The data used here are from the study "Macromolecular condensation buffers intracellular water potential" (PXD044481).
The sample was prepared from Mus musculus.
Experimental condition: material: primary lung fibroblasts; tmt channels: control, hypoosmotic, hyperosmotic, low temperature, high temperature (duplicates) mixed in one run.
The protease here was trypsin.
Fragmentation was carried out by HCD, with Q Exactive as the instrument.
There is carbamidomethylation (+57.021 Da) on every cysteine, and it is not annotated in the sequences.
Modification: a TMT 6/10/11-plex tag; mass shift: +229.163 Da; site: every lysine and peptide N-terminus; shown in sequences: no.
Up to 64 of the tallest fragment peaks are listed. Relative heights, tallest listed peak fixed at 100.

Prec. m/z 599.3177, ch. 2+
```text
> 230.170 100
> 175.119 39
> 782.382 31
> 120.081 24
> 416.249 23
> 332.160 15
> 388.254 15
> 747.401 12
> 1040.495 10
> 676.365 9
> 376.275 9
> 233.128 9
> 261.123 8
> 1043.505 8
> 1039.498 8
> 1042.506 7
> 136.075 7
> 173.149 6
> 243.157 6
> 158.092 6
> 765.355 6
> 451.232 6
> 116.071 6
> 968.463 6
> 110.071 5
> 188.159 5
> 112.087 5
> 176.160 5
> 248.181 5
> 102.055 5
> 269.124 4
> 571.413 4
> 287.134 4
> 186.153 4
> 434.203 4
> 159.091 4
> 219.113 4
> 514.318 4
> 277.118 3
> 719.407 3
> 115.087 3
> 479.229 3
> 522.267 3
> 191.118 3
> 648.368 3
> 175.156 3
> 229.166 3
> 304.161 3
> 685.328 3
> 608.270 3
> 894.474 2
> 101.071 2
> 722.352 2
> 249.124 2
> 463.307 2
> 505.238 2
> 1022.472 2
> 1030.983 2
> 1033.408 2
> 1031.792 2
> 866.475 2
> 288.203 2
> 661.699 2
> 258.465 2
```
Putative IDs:
* WPYAFER [almost certain, 99%]
Formula: C56[13C]4H81N12[15N]O13
Bonds covered: 6 of 6
From protein: Aldo-keto reductase family 1 member A1 (Akr1a1, Q9JII6)
Residues: 114-120
Species: Mus musculus
Observed mass: 1196.621 Da
Residues the ladder does not order: none
Fragment ions:
175.119 y1
304.161 y2
451.232 y3
522.267 y4
685.328 y5
782.382 y6
416.249 b1
676.365 b3
747.401 b4
894.474 b5
158.092 y1-NH3
287.134 y2-NH3
434.203 y3-NH3
505.238 y4-NH3
765.355 y6-NH3
388.254 a1
648.368 a3
719.407 a4
866.475 a5
191.118 internal AF-CO
219.113 internal AF
233.128 internal PY-CO
249.124 internal FE-CO
261.123 internal PY
277.118 internal FE
332.160 internal PYA
479.229 internal PYAF
608.270 internal PYAFE
102.055 immonium E
112.087 immonium R-NH3
120.081 immonium F
136.075 immonium Y
159.091 immonium W
230.170 whole tag